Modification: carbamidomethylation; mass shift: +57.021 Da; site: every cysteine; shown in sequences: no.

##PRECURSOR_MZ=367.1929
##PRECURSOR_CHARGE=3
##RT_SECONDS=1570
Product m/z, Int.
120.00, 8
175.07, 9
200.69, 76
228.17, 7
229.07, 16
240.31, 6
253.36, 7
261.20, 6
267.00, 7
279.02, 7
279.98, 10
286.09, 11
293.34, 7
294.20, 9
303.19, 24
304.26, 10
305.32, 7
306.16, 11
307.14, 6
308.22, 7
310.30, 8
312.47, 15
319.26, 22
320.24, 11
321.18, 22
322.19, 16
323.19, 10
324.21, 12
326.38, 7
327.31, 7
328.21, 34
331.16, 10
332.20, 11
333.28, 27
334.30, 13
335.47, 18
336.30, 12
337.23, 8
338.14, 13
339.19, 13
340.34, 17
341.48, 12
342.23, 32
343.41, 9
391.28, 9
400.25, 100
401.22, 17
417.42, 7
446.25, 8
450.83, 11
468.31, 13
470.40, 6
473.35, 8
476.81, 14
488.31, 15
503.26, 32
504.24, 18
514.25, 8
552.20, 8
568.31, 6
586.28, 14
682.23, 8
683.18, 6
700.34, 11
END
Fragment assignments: 175.07 y1; 303.19 y2; 400.25 y3; 200.69 y3^2; 514.25 y4; 476.81 y8^2; 586.28 b5; 700.34 b6; 417.42 y7-18^2; 568.31 b5-18; 120.00 F immonium; 401.22 y3+i
Peptide call: FTHLSNPQR, probability 95%
Mods: none; Molecular formula: C48H74N16O14; Intensity explained: 32%; Bond coverage: 5 of 8; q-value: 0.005; Measured neutral mass: 1098.557 Da

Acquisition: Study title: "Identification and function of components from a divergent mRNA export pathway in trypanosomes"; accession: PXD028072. The sample was taken from Trypanosoma cruzi Dm28c. The study looks for protein interactors of the mRNA export factors TcSub2 and TceIF4AIII in Trypanosoma cruzi, to find new parts of the trypanosome mRNA maturation and export machinery. Each bait purification is paired with a wild-type control purification. Proteolysis was carried out with trypsin. The instrument used was LTQ Orbitrap XL ETD. Expect fragment mass errors of up to 0.5 m/z.